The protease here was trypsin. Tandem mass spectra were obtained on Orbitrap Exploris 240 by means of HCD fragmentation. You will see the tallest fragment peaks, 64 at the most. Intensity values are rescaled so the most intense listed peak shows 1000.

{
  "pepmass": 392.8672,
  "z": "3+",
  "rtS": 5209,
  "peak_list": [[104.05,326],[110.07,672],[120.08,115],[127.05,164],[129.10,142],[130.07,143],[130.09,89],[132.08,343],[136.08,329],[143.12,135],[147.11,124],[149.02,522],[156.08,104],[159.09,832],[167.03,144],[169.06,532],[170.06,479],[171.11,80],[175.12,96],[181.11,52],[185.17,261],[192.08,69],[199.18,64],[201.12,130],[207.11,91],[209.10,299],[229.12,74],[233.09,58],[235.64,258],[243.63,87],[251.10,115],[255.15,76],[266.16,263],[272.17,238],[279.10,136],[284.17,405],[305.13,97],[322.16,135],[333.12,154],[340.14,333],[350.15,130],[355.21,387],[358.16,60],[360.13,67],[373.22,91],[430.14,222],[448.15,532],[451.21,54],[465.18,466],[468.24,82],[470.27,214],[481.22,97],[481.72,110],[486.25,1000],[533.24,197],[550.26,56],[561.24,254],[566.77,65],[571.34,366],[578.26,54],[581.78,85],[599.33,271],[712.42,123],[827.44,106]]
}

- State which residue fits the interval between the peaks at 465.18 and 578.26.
  The separation is 113.08, consistent with leucine or isoleucine (L/I) at residue mass 113.08.

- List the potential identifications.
  1. WYDLIMAHK 99%

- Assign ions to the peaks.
  104.05 M immonium, 110.07 H immonium, 129.10 y1-H2O, 130.09 y1-NH3, 136.08 Y immonium, 147.11 y1, 159.09 W immonium, 243.63 y4 2+, 266.16 y2-H2O, 284.17 y2, 322.16 a2, 340.14 MAH internal, 350.15 b2, 355.21 y3, 465.18 b3, 468.24 y4-H2O, 486.25 y4, 550.26 a4, 578.26 b4, 599.33 y5, 712.42 y6, 827.44 y7

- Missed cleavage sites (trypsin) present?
  None.

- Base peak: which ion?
  The peak at m/z 486.25 belongs to y4, i.e. the last 4 residues (MAHK), charge 1+.

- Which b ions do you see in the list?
  b2, b3 and b4.

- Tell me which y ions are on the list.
  y1, y2, y3, y4, y5, y6 and y7.